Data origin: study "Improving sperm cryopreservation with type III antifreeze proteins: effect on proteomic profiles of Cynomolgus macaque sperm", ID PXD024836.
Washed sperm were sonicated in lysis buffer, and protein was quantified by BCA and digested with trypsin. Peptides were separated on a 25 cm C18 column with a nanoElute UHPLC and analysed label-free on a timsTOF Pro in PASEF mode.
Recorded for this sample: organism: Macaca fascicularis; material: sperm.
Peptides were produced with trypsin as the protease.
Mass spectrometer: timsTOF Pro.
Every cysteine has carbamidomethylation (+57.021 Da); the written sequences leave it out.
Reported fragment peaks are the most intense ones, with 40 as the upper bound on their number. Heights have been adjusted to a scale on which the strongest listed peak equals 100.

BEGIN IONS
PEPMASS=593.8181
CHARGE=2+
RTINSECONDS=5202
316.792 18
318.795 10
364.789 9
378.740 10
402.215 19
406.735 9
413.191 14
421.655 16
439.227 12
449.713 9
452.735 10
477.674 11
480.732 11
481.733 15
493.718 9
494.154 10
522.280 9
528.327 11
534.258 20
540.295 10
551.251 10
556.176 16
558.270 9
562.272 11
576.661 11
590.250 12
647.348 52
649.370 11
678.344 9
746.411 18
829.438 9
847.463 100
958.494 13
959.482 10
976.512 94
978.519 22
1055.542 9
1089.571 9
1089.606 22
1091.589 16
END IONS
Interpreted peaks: 534.26 (y_4) | 647.35 (y_5) | 746.41 (y_6) | 847.46 (y_7) | 976.51 (y_8) | 1089.61 (y_9) | 540.30 (b_5) | 402.22 (y_3-NH3) | 829.44 (y_7-H2O) | 958.49 (y_8-H2O) | 959.48 (y_8-NH3) | 522.28 (b_5-H2O)
Candidate peptides:
1. PLETVLDMLR (99%)
Precursor mass error: -17.8 ppm
Bonds covered: 6 of 9
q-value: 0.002
Cleavage: one end was not made by the enzyme
Order not fixed by the main ion series: D7-R10